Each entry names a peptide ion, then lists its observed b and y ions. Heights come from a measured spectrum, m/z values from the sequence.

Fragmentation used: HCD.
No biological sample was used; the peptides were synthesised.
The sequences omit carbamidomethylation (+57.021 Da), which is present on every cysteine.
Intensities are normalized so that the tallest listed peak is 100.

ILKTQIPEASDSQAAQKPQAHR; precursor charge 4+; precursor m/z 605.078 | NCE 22
227.175 | 26 [b2]
462.282 | 13 [b8²⁺]
468.262 | 9 [y8²⁺]
497.800 | 13 [b9²⁺]
503.781 | 13 [y9²⁺]
567.810 | 4 [y10²⁺]
574.284 | 22 [y16³⁺]
611.326 | 12 [y11²⁺]
668.839 | 9 [y12²⁺]
697.461 | 6 [b6]
706.375 | 6 [b13²⁺]
712.355 | 27 [y13²⁺]
731.045 | 100 [y20³⁺]
747.874 | 20 [y14²⁺]
768.740 | 6 [y21³⁺]
860.922 | 6 [y16²⁺]

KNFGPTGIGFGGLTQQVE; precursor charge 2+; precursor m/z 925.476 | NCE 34
148.060 | 90 [y1]
243.145 | 26 [b2]
247.129 | 67 [y2]
375.187 | 31 [y3]
390.214 | 31 [b3]
447.235 | 32 [b4]
503.246 | 7 [y4]
510.269 | 11 [b10²⁺]
538.780 | 9 [b11²⁺]
567.291 | 24 [b12²⁺]
604.294 | 12 [y5]
623.833 | 7 [b13²⁺]
645.336 | 26 [b6]
674.356 | 40 [b14²⁺]
702.357 | 22 [b7]
738.386 | 15 [b15²⁺]
802.415 | 22 [b16²⁺]
815.441 | 100 [b8]
831.421 | 7 [y8]
872.462 | 33 [b9]
1019.531 | 51 [b10]
1076.552 | 21 [b11]
1133.574 | 59 [b12]
1246.658 | 58 [b13]
1347.706 | 24 [b14]
1475.764 | 14 [b15]

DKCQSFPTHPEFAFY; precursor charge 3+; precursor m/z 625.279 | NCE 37
182.081 | 100 [y1]
244.129 | 11 [b2]
329.150 | 16 [y2]
404.160 | 10 [b3]
532.218 | 4 [b4]
551.243 | 7 [b9²⁺]
619.250 | 2 [b5]
664.290 | 13 [b11²⁺]
737.825 | 7 [b12²⁺]
766.319 | 5 [b6]
773.343 | 5 [b13²⁺]
773.350 | 5 [y6]
964.419 | 2 [b8]
1101.478 | 9 [b9]